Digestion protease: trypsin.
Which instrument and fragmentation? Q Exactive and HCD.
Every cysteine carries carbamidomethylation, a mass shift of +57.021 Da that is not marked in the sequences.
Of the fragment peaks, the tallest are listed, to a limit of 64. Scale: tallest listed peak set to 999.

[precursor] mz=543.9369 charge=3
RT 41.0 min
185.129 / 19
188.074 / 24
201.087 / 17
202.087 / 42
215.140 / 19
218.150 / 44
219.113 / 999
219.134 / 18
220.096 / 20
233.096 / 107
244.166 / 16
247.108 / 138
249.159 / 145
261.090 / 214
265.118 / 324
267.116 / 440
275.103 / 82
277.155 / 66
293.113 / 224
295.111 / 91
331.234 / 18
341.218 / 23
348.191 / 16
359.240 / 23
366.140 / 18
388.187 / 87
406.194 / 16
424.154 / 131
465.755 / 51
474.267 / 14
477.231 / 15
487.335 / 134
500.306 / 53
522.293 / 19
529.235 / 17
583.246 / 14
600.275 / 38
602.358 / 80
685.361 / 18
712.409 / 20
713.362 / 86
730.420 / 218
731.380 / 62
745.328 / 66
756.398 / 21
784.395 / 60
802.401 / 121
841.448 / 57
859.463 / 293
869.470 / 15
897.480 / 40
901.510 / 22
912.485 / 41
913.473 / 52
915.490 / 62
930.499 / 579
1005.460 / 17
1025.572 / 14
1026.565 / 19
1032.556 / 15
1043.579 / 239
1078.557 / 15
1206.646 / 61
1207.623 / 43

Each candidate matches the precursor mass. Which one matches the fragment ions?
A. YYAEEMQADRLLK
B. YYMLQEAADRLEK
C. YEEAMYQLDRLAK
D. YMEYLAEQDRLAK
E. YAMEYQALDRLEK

YMEYLAEQDRLAK, candidate D.

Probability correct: 0.99
Matched peaks: 185.129 (int. LA); 201.087 (int. AE); 218.150 (y2+); 233.096 (int. ME-CO); 249.159 (int. YL-CO); 261.090 (int. ME); 265.118 (int. EY-CO); 267.116 (a2+); 275.103 (int. EY-H2O); 277.155 (int. YL); 293.113 (int. EY); 295.111 (b2+); 331.234 (y3+); 348.191 (int. YLA); 388.187 (int. EYL-H2O); 406.194 (int. EYL); 424.154 (b3+); 465.755 (y8++); 477.231 (int. EYLA); 487.335 (y4+); 522.293 (y9++); 529.235 (int. EQDR); 602.358 (y5+); 712.409 (y6-H2O+); 730.420 (y6+); 841.448 (y7-H2O+); 859.463 (y7+); 912.485 (y8-H2O+); 913.473 (y8-NH3+); 930.499 (y8+); 1025.572 (y9-H2O+); 1026.565 (y9-NH3+); 1043.579 (y9+); 1206.646 (y10+)